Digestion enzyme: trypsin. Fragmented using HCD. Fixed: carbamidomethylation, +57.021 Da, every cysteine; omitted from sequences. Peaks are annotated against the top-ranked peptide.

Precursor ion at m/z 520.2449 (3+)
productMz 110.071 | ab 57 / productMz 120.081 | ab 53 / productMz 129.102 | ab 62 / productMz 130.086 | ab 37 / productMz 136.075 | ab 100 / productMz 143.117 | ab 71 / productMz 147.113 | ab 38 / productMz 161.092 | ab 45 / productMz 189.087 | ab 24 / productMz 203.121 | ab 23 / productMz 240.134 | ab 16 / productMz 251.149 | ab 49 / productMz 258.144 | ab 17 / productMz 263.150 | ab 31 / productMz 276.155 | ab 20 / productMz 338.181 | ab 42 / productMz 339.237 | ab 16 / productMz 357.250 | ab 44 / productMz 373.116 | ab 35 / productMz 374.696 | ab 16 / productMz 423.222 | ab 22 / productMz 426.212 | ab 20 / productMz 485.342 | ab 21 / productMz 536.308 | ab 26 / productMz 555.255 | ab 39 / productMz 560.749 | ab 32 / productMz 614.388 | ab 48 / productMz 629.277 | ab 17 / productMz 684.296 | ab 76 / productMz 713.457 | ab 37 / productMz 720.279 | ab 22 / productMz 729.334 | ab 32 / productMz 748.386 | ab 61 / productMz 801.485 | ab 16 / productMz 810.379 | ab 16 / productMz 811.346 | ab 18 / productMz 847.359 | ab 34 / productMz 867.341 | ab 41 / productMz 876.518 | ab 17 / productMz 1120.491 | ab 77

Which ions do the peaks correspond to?
y1+ +K (147.113), y2+ +E (276.155), y3+ +F (423.222), y4+ +L (536.308), y6+ +PD (748.386), y6++ (374.696), y9+ +PCD (1120.491), y9++ (560.749), y10++ +H (629.277), y12++ +SL (729.334), b2+ +TS (189.087), b7+ (811.346), y1-H2O+ (129.102), y1-NH3+ (130.086), y2-H2O+ (258.144), a2+ (161.092), internal LH (251.149), internal SLH (338.181), internal PCD (373.116), immonium H (110.071), immonium F (120.081)

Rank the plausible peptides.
{"TSLHPCDPDLFEK": "confident"}

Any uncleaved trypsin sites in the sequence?
Zero missed sites.

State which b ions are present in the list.
b2 and b7.

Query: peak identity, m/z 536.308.
m/z 536.308 is y4+: the last 4 residues (LFEK), charge 1+.

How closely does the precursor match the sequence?
Taking 520.2451 as the calculated m/z, the error equals -0.3 ppm.